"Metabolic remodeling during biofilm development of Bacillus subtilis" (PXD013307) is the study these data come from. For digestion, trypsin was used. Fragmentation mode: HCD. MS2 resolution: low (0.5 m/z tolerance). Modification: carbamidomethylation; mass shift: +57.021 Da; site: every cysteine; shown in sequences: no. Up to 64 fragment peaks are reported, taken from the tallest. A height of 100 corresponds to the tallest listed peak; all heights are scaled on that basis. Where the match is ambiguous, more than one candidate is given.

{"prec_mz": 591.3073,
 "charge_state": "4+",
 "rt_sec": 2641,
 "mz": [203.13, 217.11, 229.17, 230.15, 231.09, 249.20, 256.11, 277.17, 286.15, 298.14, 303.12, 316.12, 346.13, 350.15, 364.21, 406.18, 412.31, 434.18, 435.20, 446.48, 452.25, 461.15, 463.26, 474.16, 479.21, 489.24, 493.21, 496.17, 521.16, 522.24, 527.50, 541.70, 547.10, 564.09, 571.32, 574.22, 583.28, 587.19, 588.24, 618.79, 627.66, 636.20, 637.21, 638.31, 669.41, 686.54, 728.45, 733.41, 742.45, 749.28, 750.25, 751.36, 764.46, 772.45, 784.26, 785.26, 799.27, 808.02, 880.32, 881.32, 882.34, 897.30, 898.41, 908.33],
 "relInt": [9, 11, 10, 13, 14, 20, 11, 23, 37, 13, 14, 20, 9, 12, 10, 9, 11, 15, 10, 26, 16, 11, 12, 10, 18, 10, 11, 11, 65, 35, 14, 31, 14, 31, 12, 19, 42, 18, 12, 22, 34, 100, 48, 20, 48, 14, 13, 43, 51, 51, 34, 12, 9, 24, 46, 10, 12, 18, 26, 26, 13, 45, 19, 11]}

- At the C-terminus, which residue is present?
  The residue is arginine (R).

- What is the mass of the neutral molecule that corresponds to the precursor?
  The m/z less the proton mass (1.00728), all multiplied by 4, is 2361.200 Da.

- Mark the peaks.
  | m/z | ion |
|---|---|
| 303.12 | y2 +QR |
| 434.18 | y3 +M |
| 521.16 | y4 +S |
| 636.20 | y5 +D |
| 749.28 | y6 +L |
| 880.32 | y7 +M |
| 474.16 | b4 |
| 587.19 | b5 +L |
| 541.70 | b10^2 |
| 627.66 | b12^2 +TA |
| 637.21 | y5 iso1 |

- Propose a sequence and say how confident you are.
  1. KCNALGKPVITATQMLDSMQR: high

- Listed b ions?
  b4, b5, b10 and b12.